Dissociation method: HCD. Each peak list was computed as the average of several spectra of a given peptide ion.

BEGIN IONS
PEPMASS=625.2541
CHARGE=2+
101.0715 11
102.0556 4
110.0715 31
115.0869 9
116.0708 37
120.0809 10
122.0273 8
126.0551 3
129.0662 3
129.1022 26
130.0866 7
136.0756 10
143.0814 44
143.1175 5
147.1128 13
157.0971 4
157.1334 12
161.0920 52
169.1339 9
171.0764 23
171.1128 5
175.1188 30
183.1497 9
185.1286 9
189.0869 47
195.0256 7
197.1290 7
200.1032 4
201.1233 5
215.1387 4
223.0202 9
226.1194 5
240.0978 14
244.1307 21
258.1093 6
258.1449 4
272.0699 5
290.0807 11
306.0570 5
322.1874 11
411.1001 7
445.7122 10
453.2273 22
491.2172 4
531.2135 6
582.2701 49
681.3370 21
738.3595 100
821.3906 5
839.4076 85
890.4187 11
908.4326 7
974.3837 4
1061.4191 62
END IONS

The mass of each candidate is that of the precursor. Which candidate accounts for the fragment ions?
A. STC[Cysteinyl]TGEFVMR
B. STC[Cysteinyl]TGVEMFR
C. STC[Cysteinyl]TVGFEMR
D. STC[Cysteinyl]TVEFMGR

B: STC[Cysteinyl]TGVEMFR. In terms of matched b and y ions, the counts are 8 for A, 11 for B, 8 for C and 7 for D.

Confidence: 99%
Fragment ions:
102.0556,imm(E)
120.0809,imm(F)
129.1022,internal GV-CO
157.0971,internal GV
161.0920,a2
171.0764,b2-H2O
175.1188,y1
189.0869,b2
258.1449,internal TGV
322.1874,y2
411.1001,b3
453.2273,y3
531.2135,y8++
582.2701,y4
681.3370,y5
738.3595,y6
821.3906,y7-H2O
839.4076,y7
1061.4191,y8